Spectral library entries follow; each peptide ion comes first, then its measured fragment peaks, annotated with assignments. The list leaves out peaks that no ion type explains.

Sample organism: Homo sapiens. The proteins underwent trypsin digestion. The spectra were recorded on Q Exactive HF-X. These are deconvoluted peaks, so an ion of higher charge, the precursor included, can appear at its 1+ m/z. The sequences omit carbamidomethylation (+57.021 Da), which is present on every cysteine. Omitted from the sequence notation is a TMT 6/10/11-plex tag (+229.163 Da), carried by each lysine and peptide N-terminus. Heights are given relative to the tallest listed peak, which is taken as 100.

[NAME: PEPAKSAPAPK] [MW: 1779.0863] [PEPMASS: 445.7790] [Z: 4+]
m/z|height|Ion
102.055|4|E immonium
141.103|17|internal PA-CO
169.098|12|internal PA
230.171|100|cleaved tag
237.169|26|y2++
376.277|55|y1+
428.273|10|a2+
456.267|48|b2+
473.330|95|y2+
526.356|7|y3-H2O+
544.366|6|y3+
641.421|7|y4+
953.619|5|a5+
981.616|32|b5+
1040.653|14|a6+
1050.638|29|b6-H2O+
1068.649|39|b6+
1111.691|41|a7+
1121.674|5|b7-H2O+
1139.685|40|b7+
ID confidence: 0.99

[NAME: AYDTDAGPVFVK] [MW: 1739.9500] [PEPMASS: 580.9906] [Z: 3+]
m/z|height|Ion
120.081|54|F immonium
136.076|14|Y immonium
155.082|22|internal GP
169.134|60|internal PV-CO
197.129|20|internal PV
199.072|4|internal DT-H2O
217.082|2|internal DT
219.150|11|internal VF-CO
230.171|61|cleaved tag
247.145|2|internal VF
254.150|4|internal GPV
273.213|7|a1+
301.208|20|b1+
344.197|5|internal PVF
376.277|100|y1+
436.276|3|a2+
464.272|13|b2+
475.345|71|y2+
579.299|38|b3+
622.414|93|y3+
662.336|13|b4-H2O+
680.347|9|b4+
721.483|18|y4+
777.363|10|b5-H2O+
795.375|92|b5+
818.535|4|y5+
838.418|4|a6+
866.412|25|b6+
895.440|3|a7+
905.423|11|b7-H2O+
923.434|79|b7+
1020.486|8|b8+
ID confidence: 0.99